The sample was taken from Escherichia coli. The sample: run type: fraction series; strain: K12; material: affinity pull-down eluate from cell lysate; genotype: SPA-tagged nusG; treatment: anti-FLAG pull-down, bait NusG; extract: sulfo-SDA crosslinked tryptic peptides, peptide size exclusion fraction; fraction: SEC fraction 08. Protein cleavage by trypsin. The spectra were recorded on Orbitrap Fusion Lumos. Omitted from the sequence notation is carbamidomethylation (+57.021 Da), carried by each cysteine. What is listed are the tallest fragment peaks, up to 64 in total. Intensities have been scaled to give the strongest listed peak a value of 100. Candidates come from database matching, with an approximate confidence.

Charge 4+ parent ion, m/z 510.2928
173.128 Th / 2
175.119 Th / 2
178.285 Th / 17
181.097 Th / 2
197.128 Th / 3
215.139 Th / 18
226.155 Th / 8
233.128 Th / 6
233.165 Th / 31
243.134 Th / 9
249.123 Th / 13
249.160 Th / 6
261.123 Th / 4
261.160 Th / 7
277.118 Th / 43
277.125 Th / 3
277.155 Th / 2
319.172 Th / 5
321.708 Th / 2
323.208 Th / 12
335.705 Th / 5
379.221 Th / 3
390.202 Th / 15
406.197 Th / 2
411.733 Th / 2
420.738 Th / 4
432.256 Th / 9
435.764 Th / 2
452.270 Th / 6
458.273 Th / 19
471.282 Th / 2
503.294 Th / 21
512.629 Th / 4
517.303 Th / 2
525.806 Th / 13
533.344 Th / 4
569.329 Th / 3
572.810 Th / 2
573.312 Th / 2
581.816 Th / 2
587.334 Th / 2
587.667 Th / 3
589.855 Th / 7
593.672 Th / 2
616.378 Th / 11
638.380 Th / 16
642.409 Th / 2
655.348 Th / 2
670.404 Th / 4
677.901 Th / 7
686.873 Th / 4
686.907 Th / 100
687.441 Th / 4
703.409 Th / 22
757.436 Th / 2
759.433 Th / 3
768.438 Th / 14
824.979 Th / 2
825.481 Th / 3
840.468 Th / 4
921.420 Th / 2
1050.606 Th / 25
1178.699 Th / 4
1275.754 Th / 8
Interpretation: IFEIYPPKPLHSIALGSR
Confidence in the match: 0.99
Elemental formula: C97H152N24O24
Calculated mass: 2037.1411 Da
Mass error: +0.5 ppm
Intensity explained: 82%
Bond coverage: 13 of 17
Organism: Escherichia coli
Neutral mass: 2037.142 Da
Fragment assignments: 686.907 y(13)++, 277.118 FE internal, 233.165 a(2)+, 1050.606 y(10)+, 703.409 y(7)+, 458.273 y(13)+++, 215.139 EI-CO internal, 638.380 y(12)++, 390.202 b(3)+, 768.438 b(13)++, 249.123 FE-CO internal, 525.806 y(10)++, 323.208 PPK internal, 616.378 y(6)+, 243.134 EI internal, 432.256 y(4)+, 226.155 PK internal, 1275.754 y(12)+, 261.160 b(2)+, 677.901 y(13)-H2O++, 589.855 y(11)++, 233.128 YP-CO internal, 249.160 IY-CO internal, 319.172 y(3)+, 840.468 y(8)+, 420.738 y(8)++, 670.404 PPKPLH internal, 261.123 YP internal, 533.344 PPKPL internal, 512.629 b(13)+++, 1178.699 y(11)+, 759.433 b(13)-H2O++, 825.481 y(15)++ 13C, 411.733 y(8)-H2O++, 824.979 y(15)++, 406.197 EIY internal, 277.155 IY internal, 175.119 y(1)+